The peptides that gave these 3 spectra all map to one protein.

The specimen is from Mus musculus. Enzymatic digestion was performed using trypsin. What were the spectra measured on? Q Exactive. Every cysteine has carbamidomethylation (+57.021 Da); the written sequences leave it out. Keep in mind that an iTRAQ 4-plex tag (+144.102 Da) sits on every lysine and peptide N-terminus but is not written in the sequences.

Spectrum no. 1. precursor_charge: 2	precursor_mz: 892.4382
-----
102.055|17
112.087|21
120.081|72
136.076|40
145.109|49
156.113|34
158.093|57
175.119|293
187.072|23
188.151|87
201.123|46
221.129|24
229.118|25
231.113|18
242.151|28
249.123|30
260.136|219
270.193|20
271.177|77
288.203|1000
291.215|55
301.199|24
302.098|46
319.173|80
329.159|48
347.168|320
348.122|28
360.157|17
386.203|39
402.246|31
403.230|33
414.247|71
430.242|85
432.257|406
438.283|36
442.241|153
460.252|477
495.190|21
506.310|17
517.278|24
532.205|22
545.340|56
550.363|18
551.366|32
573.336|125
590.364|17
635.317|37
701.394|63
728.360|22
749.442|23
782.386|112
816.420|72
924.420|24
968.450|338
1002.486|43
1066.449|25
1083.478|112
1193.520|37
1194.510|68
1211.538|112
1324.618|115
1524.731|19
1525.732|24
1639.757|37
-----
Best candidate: DSLLQDGEFTMDLR (near certain, 99%)
Peak labels:
175.119: y1 +R
288.203: y2 +L
403.230: y3 +D
635.317: y5 +TM
782.386: y6 +F
968.450: y8 +GE
1083.478: y9 +D
1211.538: y10 +Q
1324.618: y11 +L
1524.731: y13 +SL
260.136: b1 +D
347.168: b2 +S
460.252: b3 +L
573.336: b4 +L
701.394: b5 +Q
816.420: b6 +D
1002.486: b8 +GE
158.093: y1-NH3
270.193: y2-H2O
271.177: y2-NH3
386.203: y3-NH3
1066.449: y9-NH3
1193.520: y10-H2O
1194.510: y10-NH3
329.159: b2-H2O
442.241: b3-H2O
319.173: a2
432.257: a3
545.340: a4
187.072: internal GE
201.123: internal SL
221.129: internal FT-CO
229.118: internal DL
231.113: internal FT-H2O
242.151: internal LQ
249.123: internal FT
302.098: internal DGE
348.122: internal TMD
360.157: internal MDL
495.190: internal FTMD
102.055: immonium E
112.087: immonium R-NH3
120.081: immonium F
145.109: cleaved tag
1525.732: y13 iso1

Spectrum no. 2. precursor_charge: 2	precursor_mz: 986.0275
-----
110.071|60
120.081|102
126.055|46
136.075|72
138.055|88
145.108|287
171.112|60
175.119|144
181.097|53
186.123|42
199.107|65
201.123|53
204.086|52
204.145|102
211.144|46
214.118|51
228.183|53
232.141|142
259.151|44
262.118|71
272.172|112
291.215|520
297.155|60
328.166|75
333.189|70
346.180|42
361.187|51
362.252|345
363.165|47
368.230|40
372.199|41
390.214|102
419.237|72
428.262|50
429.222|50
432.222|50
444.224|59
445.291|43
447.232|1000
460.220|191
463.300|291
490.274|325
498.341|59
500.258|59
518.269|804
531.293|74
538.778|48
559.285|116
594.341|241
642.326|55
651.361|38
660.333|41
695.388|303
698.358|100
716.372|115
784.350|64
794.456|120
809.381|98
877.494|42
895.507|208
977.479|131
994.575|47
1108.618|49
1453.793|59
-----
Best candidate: STGGAPTFNVTVTMTAK (near certain, 99%)
Peak labels:
291.215: y1 +K
362.252: y2 +A
463.300: y3 +T
594.341: y4 +M
695.388: y5 +T
794.456: y6 +V
895.507: y7 +T
994.575: y8 +V
1108.618: y9 +N
1453.793: y12 +PTF
232.141: b1 +S
333.189: b2 +T
390.214: b3 +G
447.232: b4 +G
518.269: b5 +A
716.372: b7 +PT
977.479: b9 +FN
445.291: y3-H2O
877.494: y7-H2O
372.199: b3-H2O
429.222: b4-H2O
500.258: b5-H2O
698.358: b7-H2O
204.145: a1
419.237: a4
490.274: a5
171.112: internal PT-CO
181.097: internal PT-H2O
186.123: internal NV-CO
199.107: internal PT
201.123: internal VT
214.118: internal NV
262.118: internal FN
361.187: internal FNV
363.165: internal TFN
460.220: internal PTFN
559.285: internal PTFNV
660.333: internal PTFNVT
120.081: immonium F
145.108: cleaved tag

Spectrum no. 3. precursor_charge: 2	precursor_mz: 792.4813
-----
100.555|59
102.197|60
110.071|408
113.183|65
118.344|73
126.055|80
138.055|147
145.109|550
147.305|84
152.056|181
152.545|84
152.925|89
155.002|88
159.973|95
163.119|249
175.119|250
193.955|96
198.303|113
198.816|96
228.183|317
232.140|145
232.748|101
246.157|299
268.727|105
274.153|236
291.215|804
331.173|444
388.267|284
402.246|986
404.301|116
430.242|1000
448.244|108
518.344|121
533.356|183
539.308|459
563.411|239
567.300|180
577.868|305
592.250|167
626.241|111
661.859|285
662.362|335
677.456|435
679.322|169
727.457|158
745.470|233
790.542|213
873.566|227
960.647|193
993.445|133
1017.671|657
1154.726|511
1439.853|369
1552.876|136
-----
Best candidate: EGVHGGLINKK (near certain, 99%)
Peak labels:
291.215: y1 +K
563.411: y2 +K
677.456: y3 +N
790.542: y4 +I
960.647: y6 +GL
1017.671: y7 +G
1154.726: y8 +H
577.868: y8^2
274.153: b1 +E
331.173: b2 +G
430.242: b3 +V
567.300: b4 +H
246.157: a1
402.246: a3
539.308: a4
110.071: immonium H
145.109: cleaved tag

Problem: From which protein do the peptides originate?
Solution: Profilin-1 (Pfn1, P62962).

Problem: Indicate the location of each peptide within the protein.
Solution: DSLLQDGEFTMDLR (76-89), STGGAPTFNVTVTMTAK (92-108), EGVHGGLINKK (117-127).

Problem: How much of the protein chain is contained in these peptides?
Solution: 30% of the sequence (42 out of 140 residues).